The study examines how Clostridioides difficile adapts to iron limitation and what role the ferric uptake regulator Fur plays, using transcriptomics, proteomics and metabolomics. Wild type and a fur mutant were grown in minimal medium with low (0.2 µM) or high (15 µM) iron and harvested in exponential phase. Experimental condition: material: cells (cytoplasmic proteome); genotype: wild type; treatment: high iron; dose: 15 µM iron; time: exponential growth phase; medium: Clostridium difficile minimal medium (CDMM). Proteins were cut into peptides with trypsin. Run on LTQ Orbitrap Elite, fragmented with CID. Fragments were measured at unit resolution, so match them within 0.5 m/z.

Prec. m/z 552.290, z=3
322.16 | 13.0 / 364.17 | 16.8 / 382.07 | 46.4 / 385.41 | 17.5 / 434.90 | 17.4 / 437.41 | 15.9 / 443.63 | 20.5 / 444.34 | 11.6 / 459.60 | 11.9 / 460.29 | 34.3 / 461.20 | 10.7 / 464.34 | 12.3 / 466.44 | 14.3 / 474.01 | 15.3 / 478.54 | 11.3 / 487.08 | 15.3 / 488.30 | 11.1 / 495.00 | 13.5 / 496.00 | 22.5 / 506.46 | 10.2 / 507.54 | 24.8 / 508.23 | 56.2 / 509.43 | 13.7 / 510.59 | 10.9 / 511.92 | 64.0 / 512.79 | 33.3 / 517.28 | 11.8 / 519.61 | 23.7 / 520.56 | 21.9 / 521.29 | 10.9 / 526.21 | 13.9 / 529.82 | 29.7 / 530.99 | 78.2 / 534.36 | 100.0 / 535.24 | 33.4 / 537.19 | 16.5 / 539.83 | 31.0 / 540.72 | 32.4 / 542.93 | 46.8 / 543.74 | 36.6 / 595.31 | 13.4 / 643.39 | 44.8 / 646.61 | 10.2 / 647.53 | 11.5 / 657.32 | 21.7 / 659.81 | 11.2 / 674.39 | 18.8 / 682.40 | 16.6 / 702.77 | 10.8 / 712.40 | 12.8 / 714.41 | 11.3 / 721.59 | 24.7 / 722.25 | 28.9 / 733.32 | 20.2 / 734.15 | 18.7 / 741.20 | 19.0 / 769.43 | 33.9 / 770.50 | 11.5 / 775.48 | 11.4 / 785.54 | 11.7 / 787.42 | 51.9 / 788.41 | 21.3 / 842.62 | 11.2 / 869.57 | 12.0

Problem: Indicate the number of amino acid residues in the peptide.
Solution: 14 amino acid residues.

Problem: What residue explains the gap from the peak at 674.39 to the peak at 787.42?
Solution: That is a gap of 113.03, so it matches leucine or isoleucine (L/I) (residue mass 113.08).

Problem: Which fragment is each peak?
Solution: 508.23 = y4; 595.31 = y5; 682.40 = y6; 769.43 = y7; 385.41 = y7(2+); 674.39 = b5; 787.42 = b6; 530.99 = b9(2+); 741.20 = b13(2+); 657.32 = b5-NH3; 434.90 = y8(2+) or b7-H2O(2+); 509.43 = y4 isotope; 770.50 = y7 isotope; 788.41 = b6 isotope

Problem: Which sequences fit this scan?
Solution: [Acetyl]-M[Oxidation]ENKLIVSSSPHVR [95%]

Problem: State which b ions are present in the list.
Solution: b5, b6, b9 and b13.

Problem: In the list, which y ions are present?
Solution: y4, y5, y6 and y7.

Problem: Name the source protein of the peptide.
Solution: Ion-translocating oxidoreductase complex subunit D (rnfD, A0AAX3GWA9), residues 1 to 14 (shared; other genes: 1).

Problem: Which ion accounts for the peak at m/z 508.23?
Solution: Peak m/z 508.23 -> y4: the last 4 residues (PHVR), charge 1+.